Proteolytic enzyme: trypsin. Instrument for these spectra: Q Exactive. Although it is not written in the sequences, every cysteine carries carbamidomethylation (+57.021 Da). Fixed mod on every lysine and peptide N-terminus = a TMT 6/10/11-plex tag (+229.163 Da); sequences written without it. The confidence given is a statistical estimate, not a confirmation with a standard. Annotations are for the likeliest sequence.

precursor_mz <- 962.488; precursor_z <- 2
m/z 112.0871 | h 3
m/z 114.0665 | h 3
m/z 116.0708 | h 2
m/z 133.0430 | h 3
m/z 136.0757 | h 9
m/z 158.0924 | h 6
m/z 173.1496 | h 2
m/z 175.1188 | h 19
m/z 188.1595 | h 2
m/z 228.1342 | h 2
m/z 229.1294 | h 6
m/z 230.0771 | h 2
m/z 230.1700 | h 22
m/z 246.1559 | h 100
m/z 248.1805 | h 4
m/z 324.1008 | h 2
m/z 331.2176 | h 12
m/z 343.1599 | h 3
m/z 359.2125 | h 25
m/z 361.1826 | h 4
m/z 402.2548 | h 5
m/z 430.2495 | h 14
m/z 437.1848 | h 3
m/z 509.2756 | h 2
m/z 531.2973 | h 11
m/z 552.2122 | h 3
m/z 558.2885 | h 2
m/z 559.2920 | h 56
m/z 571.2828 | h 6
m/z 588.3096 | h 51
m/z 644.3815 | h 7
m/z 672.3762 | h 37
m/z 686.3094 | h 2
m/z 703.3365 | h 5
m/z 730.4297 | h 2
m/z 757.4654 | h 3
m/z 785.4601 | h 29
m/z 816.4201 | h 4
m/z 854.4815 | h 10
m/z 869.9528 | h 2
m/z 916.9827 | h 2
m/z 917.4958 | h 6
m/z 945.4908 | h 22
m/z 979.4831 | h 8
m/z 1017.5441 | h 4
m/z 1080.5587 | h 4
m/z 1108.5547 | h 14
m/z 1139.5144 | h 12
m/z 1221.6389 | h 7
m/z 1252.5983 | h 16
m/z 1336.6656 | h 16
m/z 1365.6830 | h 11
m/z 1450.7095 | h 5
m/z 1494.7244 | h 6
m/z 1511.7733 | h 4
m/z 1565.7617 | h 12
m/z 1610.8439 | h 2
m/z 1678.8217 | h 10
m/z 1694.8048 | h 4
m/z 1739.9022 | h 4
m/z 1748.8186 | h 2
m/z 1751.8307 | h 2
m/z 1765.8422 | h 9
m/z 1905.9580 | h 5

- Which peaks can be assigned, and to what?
  175.12 y1 +R
246.16 y2 +A
361.18 y3 +D
588.31 y5 +NI
703.34 y6 +D
816.42 y7 +I
979.48 y8 +Y
1139.51 y9 +C
1252.60 y10 +L
1365.68 y11 +I
1494.72 y12 +E
1565.76 y13 +A
359.21 b1 +E
430.25 b2 +A
559.29 b3 +E
672.38 b4 +I
785.46 b5 +L
945.49 b6 +C
1108.55 b7 +Y
1221.64 b8 +I
1336.67 b9 +D
1450.71 b10 +N
1678.82 b12 +ID
158.09 y1-NH3
229.13 y2-NH3
571.28 y5-NH3
686.31 y6-NH3
331.22 a1
402.25 a2
531.30 a3
644.38 a4
757.47 a5
917.50 a6
1080.56 a7
228.13 internal NI
230.08 internal DN
324.10 internal CY
343.16 internal IDN
437.18 internal LCY
552.21 internal CYID
112.09 imm. R-NH3
133.04 imm. C(cam)
136.08 imm. Y
230.17 cleaved tag

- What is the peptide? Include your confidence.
  EAEILCYIDNIDAR
Confidence: secure
Other possibilities: n/a

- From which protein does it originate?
  3'-5' exoribonuclease YhaM (yhaM, A0A641A5C2), residues 265 to 278 (other genes whose proteins hold it: 2).

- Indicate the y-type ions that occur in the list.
  y1, y2, y3, y5, y6, y7, y8, y9, y10, y11, y12 and y13.

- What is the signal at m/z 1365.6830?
  The peak at m/z 1365.6830 is y11: the last 11 residues (ILCYIDNIDAR), charge 1+.